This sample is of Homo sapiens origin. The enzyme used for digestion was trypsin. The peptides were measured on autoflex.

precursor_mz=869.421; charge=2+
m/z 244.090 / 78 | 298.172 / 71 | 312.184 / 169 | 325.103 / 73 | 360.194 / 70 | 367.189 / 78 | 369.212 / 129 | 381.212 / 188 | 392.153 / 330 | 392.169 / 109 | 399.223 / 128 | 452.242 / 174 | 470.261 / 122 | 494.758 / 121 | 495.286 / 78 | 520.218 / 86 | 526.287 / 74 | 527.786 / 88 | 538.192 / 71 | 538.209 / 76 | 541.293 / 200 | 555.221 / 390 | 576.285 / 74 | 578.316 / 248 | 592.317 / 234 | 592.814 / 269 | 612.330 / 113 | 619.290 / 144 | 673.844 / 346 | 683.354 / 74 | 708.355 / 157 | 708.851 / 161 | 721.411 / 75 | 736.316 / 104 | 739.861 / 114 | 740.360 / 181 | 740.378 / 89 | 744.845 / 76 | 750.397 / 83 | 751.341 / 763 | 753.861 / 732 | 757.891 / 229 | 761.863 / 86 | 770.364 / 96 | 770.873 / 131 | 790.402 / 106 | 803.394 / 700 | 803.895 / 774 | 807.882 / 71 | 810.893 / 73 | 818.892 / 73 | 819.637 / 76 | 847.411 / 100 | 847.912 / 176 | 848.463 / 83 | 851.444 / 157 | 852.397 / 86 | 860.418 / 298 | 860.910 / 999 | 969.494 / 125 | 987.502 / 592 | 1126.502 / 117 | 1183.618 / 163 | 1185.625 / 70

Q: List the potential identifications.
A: TPLSAAAHTHPVYC(cam)VN, probability 99%

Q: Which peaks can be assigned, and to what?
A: 392.153: y3 | 555.221: y4 | 751.341: y6 | 1126.502: y9 | 770.364: y14^2+ | 818.892: y15^2+ | 399.223: b4 | 470.261: b5 | 541.293: b6 | 612.330: b7 | 987.502: b10 | 1183.618: b12 | 592.317: b12^2+ | 673.844: b13^2+ | 753.861: b14^2+ | 803.394: b15^2+ | 538.192: y4-17 | 761.863: y14-17^2+ | 381.212: b4-18 | 452.242: b5-18 | 969.494: b10-18 | 744.845: b14-18^2+ | 860.418: prec-18^2+ | 860.910: prec-17^2+ | 369.212: internal PLSA | 520.218: internal PVYC(cam) | 619.290: internal PVYC(cam)V | 592.814: b12^2+ M+1 | 770.873: y14^2+ M+1 | 803.895: b15^2+ M+1